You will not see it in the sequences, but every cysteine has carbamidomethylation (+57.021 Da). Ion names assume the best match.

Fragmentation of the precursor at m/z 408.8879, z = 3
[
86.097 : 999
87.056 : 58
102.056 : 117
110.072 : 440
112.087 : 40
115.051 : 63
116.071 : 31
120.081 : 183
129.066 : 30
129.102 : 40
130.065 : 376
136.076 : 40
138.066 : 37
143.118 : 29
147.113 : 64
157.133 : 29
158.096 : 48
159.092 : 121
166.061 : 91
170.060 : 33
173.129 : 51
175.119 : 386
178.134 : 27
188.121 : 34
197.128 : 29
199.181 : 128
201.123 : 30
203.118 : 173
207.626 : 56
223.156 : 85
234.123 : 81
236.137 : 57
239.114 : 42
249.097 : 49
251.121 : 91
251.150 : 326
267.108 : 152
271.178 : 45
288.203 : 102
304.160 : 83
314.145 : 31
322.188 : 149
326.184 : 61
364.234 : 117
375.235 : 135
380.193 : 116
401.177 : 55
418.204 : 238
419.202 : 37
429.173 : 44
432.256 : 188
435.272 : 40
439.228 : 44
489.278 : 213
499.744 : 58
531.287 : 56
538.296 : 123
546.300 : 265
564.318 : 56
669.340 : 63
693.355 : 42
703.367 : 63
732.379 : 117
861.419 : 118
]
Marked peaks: y1 = 175.12, y2 = 288.20, y3 = 375.24, y3²⁺ = 188.12, y4 = 432.26, y5 = 489.28, y6 = 546.30, y7 = 732.38, y8 = 861.42, y9²⁺ = 499.74, b3 = 364.23, y2-NH3 = 271.18, y4-H2O²⁺ = 207.63, y5-H2O²⁺ = 236.14, a2 = 199.18, GG-CO internal = 87.06, GG internal = 115.05, SI-CO internal = 173.13, SI internal = 201.12, LH-CO internal = 223.16, HE-CO internal = 239.11, HE-H2O internal = 249.10, LH internal = 251.15, HE internal = 267.11, LHE internal = 380.19, immonium L/I = 86.10, immonium E = 102.06, immonium H = 110.07, immonium R-NH3 = 112.09, immonium W = 159.09
Likeliest peptide: LLHEWGGGSIR, 99%
Modifications: none; Chemical formula: C55H85N17O15; Theoretical neutral mass: 1223.6411 Da; Error: +0.6 ppm; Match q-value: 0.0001; Protein match: TEP1-F (tep-1, Q7YTU0); Residues: 336-346; Residues whose order the peaks leave open: none

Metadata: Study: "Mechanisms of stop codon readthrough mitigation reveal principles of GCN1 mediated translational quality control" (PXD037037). Species in the dataset: Caenorhabditis elegans and Homo sapiens. Protease: trypsin. The spectra come from Q Exactive HF, and fragmentation was by HCD.